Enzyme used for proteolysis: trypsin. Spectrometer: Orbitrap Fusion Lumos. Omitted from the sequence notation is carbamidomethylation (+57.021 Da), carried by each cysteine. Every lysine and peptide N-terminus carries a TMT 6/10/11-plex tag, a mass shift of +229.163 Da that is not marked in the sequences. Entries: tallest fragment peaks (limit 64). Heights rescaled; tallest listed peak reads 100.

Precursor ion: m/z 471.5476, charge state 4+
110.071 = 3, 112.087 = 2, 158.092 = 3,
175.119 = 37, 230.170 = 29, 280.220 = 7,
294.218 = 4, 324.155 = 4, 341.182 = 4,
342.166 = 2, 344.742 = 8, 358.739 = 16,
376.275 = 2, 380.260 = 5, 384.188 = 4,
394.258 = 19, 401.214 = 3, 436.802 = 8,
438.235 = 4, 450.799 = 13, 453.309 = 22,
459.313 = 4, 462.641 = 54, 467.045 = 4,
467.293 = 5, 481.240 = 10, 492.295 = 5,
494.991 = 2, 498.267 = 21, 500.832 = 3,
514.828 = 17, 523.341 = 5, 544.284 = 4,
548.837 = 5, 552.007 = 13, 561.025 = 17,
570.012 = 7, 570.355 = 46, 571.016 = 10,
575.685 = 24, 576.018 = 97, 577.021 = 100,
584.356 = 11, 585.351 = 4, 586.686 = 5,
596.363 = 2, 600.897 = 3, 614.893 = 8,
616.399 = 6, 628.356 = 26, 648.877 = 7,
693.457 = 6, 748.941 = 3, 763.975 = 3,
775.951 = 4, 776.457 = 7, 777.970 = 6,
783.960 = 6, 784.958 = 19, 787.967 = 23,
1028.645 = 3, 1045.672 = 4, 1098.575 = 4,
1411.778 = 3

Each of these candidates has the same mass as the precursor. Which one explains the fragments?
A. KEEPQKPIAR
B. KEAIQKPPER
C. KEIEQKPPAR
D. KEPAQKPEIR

The answer is B, KEAIQKPPER.

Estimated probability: 99%
Interpreted peaks:
- y1, 175.119
- y3, 401.214
- y4, 498.267
- y6²⁺, 492.295
- y7²⁺, 548.837
- y8²⁺, 584.356
- y9²⁺, 648.877
- b1²⁺, 294.218
- b2²⁺, 358.739
- b3²⁺, 394.258
- b4²⁺, 450.799
- b5, 1028.645
- b5²⁺, 514.828
- b6²⁺, 693.457
- b6³⁺, 462.641
- b7³⁺, 494.991
- b9³⁺, 570.355
- y1-NH3, 158.092
- y3-NH3, 384.188
- y4-NH3, 481.240
- precursor-H2O⁴⁺, 467.045
- precursor-NH3⁴⁺, 467.293
- int(PPE), 324.155
- immonium R-NH3, 112.087
- tag ion, 230.170